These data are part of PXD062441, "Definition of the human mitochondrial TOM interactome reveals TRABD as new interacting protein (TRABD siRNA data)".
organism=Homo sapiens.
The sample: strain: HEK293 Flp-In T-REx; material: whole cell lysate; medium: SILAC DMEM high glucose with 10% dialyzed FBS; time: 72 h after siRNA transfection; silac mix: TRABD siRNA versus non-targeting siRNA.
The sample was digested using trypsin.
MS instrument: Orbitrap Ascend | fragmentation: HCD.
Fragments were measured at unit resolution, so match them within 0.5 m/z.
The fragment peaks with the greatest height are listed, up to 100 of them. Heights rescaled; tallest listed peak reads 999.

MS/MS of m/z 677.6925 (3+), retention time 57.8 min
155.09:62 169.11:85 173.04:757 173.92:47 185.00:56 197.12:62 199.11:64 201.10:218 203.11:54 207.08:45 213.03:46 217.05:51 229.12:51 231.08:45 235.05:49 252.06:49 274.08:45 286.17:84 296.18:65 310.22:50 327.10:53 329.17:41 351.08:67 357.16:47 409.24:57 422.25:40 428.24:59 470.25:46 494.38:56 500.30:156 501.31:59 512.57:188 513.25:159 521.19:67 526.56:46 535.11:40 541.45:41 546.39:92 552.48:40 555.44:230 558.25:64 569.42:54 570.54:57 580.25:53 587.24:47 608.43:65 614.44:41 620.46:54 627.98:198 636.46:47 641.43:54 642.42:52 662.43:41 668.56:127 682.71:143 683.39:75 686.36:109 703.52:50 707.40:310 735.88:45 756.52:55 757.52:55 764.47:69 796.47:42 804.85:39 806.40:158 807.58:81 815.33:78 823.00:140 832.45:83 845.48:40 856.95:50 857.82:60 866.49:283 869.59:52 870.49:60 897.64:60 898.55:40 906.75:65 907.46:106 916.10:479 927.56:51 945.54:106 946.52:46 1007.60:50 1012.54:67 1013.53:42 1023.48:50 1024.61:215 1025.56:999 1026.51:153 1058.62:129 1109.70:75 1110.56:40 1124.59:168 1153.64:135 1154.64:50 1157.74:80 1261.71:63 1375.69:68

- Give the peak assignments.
  1025.56,y8+
173.04,a2+
916.10,y16++
866.49,y15++
201.10,b2+
1124.59,y9+
513.25,y8++
1026.51,y8+ isotope
823.00,y14++
686.36,y5+
815.33,y6+
1375.69,y11+
558.25,y4+
1261.71,y10+
409.24,y3-H2O+
552.48,b11++

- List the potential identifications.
  TVVSGLVNHVPLEQMQNR[+10.0083] 0.99

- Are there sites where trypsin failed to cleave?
  None.

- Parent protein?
  Aminoacyl tRNA synthase complex-interacting multifunctional protein 1 (AIMP1, Q12904), residues 188 to 205.

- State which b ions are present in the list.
  b2 and b11.

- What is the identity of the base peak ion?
  At m/z 1025.56 the ion is y8+, which denotes the last 8 residues (PLEQMQNR), charge 1+.